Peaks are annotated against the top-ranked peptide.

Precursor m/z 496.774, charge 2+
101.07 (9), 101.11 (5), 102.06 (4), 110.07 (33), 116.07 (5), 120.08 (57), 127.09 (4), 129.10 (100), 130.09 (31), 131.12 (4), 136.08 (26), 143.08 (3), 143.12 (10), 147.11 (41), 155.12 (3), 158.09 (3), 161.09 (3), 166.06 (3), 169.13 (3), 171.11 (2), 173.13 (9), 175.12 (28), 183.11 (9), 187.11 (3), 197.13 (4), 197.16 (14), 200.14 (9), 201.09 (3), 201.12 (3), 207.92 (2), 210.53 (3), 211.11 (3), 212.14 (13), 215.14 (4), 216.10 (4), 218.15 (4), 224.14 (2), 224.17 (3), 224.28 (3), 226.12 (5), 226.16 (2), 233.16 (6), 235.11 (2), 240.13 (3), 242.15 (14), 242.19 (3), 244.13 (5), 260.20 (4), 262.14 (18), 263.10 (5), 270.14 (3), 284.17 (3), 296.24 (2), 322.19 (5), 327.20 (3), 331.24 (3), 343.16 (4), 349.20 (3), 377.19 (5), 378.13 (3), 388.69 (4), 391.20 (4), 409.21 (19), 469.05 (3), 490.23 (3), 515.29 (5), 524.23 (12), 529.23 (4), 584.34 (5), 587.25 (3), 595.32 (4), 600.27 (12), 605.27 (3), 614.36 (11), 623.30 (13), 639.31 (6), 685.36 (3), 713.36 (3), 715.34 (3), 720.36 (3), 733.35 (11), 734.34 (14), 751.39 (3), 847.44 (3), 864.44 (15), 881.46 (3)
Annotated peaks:
147.11,y1 +K
262.14,y2 +D
409.21,y3 +F
524.23,y4 +D
623.30,y5 +V
864.44,y7 +LQ
242.19,b2 +KL
584.34,b5 +QVD
129.10,y1-H2O
130.09,y1-NH3
244.13,y2-H2O
391.20,y3-H2O
733.35,y6-H2O
734.34,y6-NH3
224.17,b2-H2O
226.16,b4-H2O++
101.11,a1
343.16,internal-QVD
378.13,internal-DFD
490.23,internal-QVDF
101.07,Imm-Q
120.08,Imm-F
Matches:
* KLQVDFDK, 0.99
Molecular formula: C45H73N11O14 | Calculated monoisotopic mass: 991.5338 Da | Share of listed intensity explained: 51% | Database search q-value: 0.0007 | Source protein: Carbonic anhydrase (CA, Q945G8) | Protein positions: 254-261 | Order taken from the database: none

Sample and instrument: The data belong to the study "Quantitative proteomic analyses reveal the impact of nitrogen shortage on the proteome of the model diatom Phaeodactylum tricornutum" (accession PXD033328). Sample from Phaeodactylum tricornutum. Sample conditions: strain: Pt1 CCMP2561; material: cells; time: 7 days. Protease for the digest: trypsin. Fragmentation: HCD; instrument: Q Exactive HF.